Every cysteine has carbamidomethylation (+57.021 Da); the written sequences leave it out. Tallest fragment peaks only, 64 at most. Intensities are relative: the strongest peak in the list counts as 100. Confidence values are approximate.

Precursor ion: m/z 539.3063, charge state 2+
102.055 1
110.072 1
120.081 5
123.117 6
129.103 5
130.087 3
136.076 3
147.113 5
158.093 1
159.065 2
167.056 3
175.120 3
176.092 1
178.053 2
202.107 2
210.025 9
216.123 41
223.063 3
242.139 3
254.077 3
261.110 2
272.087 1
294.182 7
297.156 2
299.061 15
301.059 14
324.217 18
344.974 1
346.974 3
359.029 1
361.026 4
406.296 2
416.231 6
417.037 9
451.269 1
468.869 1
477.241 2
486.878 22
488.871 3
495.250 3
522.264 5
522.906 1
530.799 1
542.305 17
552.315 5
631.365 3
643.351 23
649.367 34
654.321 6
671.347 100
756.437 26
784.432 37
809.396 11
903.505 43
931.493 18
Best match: RLTGNELFK, probable
Modified residues: none; Elemental formula: C48H80N14O14; Mass error: +0.2 ppm; Explained intensity: 54%; Observed mass: 1076.598 Da
Peak assignments: 671.347 b6 | 903.505 a8 | 784.432 b7 | 756.437 a7 | 643.351 a6 | 931.493 b8 | 542.305 b5 | 294.182 y2 | 654.321 b6-NH3 | 129.103 y1-H2O | 120.081 F immonium | 147.113 y1 | 130.087 y1-NH3 | 102.055 E immonium

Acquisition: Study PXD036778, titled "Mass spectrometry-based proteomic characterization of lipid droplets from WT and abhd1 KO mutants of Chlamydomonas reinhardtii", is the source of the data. The sample was sourced from Chlamydomonas reinhardtii. Lipid droplets were isolated from nitrogen-starved Chlamydomonas reinhardtii wild type and two abhd1 insertional knockout mutants. Label-free proteomics compares the LD protein composition between the mutants and wild type, with three replicates each. Proteolytic enzyme: trypsin. Spectrometer: Q Exactive HF.